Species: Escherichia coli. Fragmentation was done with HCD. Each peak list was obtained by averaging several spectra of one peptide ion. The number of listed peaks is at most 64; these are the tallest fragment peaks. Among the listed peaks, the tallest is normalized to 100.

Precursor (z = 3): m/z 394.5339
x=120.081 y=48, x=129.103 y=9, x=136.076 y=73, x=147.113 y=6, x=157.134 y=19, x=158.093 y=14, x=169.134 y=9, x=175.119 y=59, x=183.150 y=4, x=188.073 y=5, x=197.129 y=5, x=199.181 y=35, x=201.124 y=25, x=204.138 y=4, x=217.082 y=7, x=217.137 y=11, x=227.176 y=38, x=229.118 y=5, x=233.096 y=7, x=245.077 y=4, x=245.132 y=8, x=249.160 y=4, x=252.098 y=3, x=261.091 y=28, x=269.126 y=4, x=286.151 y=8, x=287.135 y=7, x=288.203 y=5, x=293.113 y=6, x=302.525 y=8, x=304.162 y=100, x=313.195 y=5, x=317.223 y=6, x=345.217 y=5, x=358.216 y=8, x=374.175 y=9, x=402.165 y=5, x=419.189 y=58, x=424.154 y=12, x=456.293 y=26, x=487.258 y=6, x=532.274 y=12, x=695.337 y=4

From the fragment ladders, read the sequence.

For precursor m/z 394.5339 and charge 3+: neutral mass 1180.580 Da.

y series, C-terminal residue first, counted from water plus a proton (19.018):
y1 175.119: +156.101 = R
y2 304.162: +129.043 = E
y3 419.189: +115.027 = D
y4 532.274: +113.085 = L/I
y5 695.337: +163.063 = Y
How far from the last y ion to MH+? 486.25 = an unassigned stretch

For the b series, read from the N-terminus and start from a proton (1.007):
b2 227.176: +226.169 = maybe L/I + L/I
b3 358.216: +131.040 = M
b4 487.258: +129.042 = E

From these steps alone: {226.169}MEYLDER. I and L are not distinguished.

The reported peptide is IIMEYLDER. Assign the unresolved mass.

226.169 Da is II, whose residues add up to 226.168.
Calculated mass 1180.580 Da; observed 1180.580 Da.

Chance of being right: 99%
Assigned peaks: y1 at 175.119 | y2 at 304.162 | y3 at 419.189 | y4 at 532.274 | y5 at 695.337 | b2 at 227.176 | b3 at 358.216 | b4 at 487.258 | y1-NH3 at 158.093 | y2-H2O at 286.151 | y2-NH3 at 287.135 | y3-NH3 at 402.165 | a2 at 199.181 | LD-CO internal at 201.124 | DE-CO internal at 217.082 | IM-CO internal at 217.137 | LD internal at 229.118 | ME-CO internal at 233.096 | DE internal at 245.077 | IM internal at 245.132 | ME internal at 261.091 | EY internal at 293.113 | IME internal at 374.175 | MEY internal at 424.154 | immonium Y at 136.076